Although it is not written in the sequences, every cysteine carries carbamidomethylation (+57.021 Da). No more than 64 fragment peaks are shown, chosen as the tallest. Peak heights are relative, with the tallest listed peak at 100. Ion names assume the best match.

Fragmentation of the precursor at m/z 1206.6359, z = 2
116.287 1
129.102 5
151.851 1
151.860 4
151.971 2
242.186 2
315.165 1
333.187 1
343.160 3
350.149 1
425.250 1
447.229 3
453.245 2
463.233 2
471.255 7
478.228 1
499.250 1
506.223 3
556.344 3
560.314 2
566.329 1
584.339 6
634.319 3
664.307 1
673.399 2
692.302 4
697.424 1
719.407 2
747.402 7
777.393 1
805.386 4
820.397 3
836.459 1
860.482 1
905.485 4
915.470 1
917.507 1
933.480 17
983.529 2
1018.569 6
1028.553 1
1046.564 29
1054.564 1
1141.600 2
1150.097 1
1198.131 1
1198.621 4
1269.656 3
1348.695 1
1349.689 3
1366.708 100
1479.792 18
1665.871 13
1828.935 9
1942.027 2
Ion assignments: 333.187 = y(3) +TGR, 447.229 = y(4) +N, 560.314 = y(5) +L, 673.399 = y(6) +L, 836.459 = y(7) +Y, 983.529 = y(8) +F, 1054.564 = y(9) +A, 1141.600 = y(10) +S, 1198.621 = y(11) +G, 1269.656 = y(12) +A, 1366.708 = y(13) +P, 1479.792 = y(14) +I, 1665.871 = y(15) +W, 1828.935 = y(16) +Y, 1942.027 = y(17) +I, 1150.097 = y(21)^2, 242.186 = b(2) +LK, 471.255 = b(5) +GGD, 584.339 = b(6) +I, 747.402 = b(7) +Y, 933.480 = b(8) +W, 1046.564 = b(9) +I, 1348.695 = y(13)-18, 1349.689 = y(13)-17, 453.245 = b(5)-18, 566.329 = b(6)-18, 915.470 = b(8)-18, 1028.553 = b(9)-18, 556.344 = a(6), 719.407 = a(7), 905.485 = a(8), 1018.569 = a(9), 1198.131 = prec-17^2, 343.160 = GGDI internal, 350.149 = YW internal, 463.233 = IYW internal
ID: LKGGDIYWIPAGSAFYLLNTGR
Assignment confidence: 0.99
Calculated mass: 2411.2638 Da; Explained intensity: 87%; Neutral mass: 2411.257 Da

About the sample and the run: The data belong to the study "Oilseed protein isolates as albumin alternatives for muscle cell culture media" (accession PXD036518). Recorded for this sample: organism: Brassica napus; material: rapeseed protein isolate; extract: alkaline extraction, acid precipitation, soluble at pH 7.2, ultrafiltration 3 kDa. The protease used was trypsin. For these measurements the instrument was Orbitrap Exploris 480 and fragmentation was done by HCD.